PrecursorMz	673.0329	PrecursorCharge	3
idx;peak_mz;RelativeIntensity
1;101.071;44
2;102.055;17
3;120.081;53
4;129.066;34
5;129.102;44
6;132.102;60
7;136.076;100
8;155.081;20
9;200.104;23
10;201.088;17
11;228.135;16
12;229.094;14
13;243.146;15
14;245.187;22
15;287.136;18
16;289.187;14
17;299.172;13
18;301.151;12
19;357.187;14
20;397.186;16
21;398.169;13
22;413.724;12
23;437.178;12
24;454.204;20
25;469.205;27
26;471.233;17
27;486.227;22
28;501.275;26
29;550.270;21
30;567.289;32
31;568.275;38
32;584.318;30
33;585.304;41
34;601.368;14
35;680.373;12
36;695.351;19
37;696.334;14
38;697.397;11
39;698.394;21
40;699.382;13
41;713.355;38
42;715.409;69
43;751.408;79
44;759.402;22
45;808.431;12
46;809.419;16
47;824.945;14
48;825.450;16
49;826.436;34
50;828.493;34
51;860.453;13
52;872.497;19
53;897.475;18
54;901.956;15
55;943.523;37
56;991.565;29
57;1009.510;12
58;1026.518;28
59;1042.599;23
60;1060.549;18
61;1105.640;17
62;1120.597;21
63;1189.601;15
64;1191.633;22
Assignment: GAATNAVQIAEYLNNNKLL (99%)
Calculated monoisotopic mass: 2016.0640 Da
Precursor mass error: +6.4 ppm
Intensity explained: 65%
Protein match: Aspartate-semialdehyde dehydrogenase (asd, F0RG43)
Position in protein: 311-329
Precursor neutral mass: 2016.077 Da
Order not fixed by the main ion series: G1-A2, N5-A6, N15-K17
Ions assigned: {"132.102": "y1", "245.187": "y2", "601.368": "y5", "715.409": "y6", "828.493": "y7", "991.565": "y8", "1120.597": "y9", "1191.633": "y10", "129.066": "b2", "200.104": "b3", "301.151": "b4", "486.227": "b6", "585.304": "b7", "713.355": "b8", "826.436": "b9", "897.475": "b10", "1026.518": "b11", "1189.601": "b12", "698.394": "y6-NH3", "397.186": "b5-H2O", "398.169": "b5-NH3", "469.205": "b6-NH3", "567.289": "b7-H2O", "568.275": "b7-NH3", "695.351": "b8-H2O", "696.334": "b8-NH3", "808.431": "b9-H2O", "809.419": "b9-NH3", "1009.510": "b11-NH3", "101.071": "a2", "201.088": "AE internal", "228.135": "VQ internal", "229.094": "NN internal", "243.146": "NK internal", "287.136": "ATN internal", "299.172": "AVQ internal", "357.187": "NNK internal", "471.233": "NNNK internal", "102.055": "immonium E", "136.076": "immonium Y"}
Probably mixed in: KMSALLDLAVFPGNQGGPLEHIIAAK (4+), giving y3 289.187, b7 759.402, b9 943.523, b10 1042.599, y11 1105.640

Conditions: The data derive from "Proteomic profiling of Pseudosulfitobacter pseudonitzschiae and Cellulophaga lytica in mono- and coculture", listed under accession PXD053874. The study's record names Cellulophaga lytica and Pseudosulfitobacter pseudonitzschiae. Recorded for this sample: material: cells from agar colonies; medium: RMAR agar (1.2% agar). Enzymatic digestion was performed using trypsin. The measurements used Orbitrap Exploris 480 as the mass spectrometer and HCD for fragmentation.